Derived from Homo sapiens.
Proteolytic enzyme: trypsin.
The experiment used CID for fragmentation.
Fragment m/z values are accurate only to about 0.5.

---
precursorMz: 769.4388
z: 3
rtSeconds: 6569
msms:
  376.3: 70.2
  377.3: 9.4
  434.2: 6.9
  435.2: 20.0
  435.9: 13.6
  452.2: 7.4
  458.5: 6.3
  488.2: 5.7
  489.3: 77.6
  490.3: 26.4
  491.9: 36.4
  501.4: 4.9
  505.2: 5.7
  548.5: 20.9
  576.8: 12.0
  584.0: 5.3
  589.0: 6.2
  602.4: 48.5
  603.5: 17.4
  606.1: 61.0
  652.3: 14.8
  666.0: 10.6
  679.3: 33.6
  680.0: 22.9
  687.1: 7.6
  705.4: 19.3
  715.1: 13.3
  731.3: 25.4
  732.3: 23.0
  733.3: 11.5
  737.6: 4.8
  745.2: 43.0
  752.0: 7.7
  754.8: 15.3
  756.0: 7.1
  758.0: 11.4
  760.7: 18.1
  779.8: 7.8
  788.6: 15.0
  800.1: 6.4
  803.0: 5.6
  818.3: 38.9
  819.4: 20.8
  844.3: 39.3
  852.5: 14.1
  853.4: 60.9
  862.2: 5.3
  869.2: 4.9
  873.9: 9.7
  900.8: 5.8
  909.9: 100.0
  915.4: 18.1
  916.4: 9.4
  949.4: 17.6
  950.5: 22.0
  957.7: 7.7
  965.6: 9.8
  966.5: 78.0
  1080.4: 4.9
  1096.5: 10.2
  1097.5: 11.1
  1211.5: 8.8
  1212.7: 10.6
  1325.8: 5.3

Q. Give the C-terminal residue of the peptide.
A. Lysine, i.e. K.

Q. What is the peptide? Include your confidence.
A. (+229.16)-NAFGLHLIDFMSEILK(+229.16) (firm, 99%)

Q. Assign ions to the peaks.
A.
- 909.9: b14^2+
- 489.3: y2
- 376.3: y1
- 606.1: y8^2+ or b9^2+
- 853.4: b13^2+
- 602.4: y3
- 745.2: b11^2+
- 844.3: y12^2+
- 818.3: y5
- 491.9: b7^2+
- 679.3: b10^2+
- 490.3: y2 iso1
- 731.3: y4
- 548.5: b8^2+
- 819.4: y5 iso1
- 435.2: b6^2+
- 949.4: y6
- 603.5: y3 iso1
- 788.6: b12^2+
- 1096.5: y7
- 377.3: y1 iso1
- 1211.5: y8
- 869.2: b6